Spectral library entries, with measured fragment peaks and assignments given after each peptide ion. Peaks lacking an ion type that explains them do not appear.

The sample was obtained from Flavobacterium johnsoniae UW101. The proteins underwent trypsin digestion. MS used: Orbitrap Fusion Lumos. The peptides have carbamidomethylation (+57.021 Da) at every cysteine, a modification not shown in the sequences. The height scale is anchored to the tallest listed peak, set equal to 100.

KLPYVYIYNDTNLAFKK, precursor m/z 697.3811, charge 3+
1213.622; 100 [y10]
360.192; 81 [internal PYV]
1050.559; 56 [y9]
523.256; 49 [internal PYVY]
764.435; 37 [b6]
493.314; 35 [y4]
1326.709; 33 [y11]
636.341; 32 [internal PYVYI]
1489.771; 32 [y12]
936.515; 30 [y8]
821.487; 29 [y7]
601.373; 25 [b5]
877.517; 24 [b7]
1196.600; 24 [y10-NH3]
422.278; 23 [y3]
925.483; 21 [y15²⁺+i]
275.208; 18 [y2]
720.441; 17 [y6]
242.186; 16 [b2]
606.396; 14 [y5]
1033.535; 13 [y9-NH3]
849.523; 11 [a7]
924.979; 11 [y15²⁺]
747.409; 11 [b6-NH3]
794.922; 10 [y13²⁺]
ID confidence: 99%

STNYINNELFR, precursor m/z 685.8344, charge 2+
792.398; 100 [y6]
905.481; 81 [y7]
1068.545; 44 [y8]
1182.585; 33 [y9]
250.118; 25 [internal NY-CO]
678.355; 22 [y5]
175.118; 17 [y1]
285.119; 16 [b3-H2O]
303.129; 16 [b3]
438.198; 14 [a4]
466.192; 13 [b4]
435.271; 13 [y3]
189.087; 13 [b2]
171.076; 11 [b2-H2O]
278.112; 11 [internal NY]
161.091; 9 [a2]
322.187; 9 [y2]
136.075; 8 [immonium Y]
564.310; 8 [y4]
1051.525; 8 [y8-NH3]
775.370; 7 [y6-NH3]
661.335; 6 [y5-NH3]
546.301; 5 [y4-H2O]
275.134; 4 [a3]
ID confidence: 99%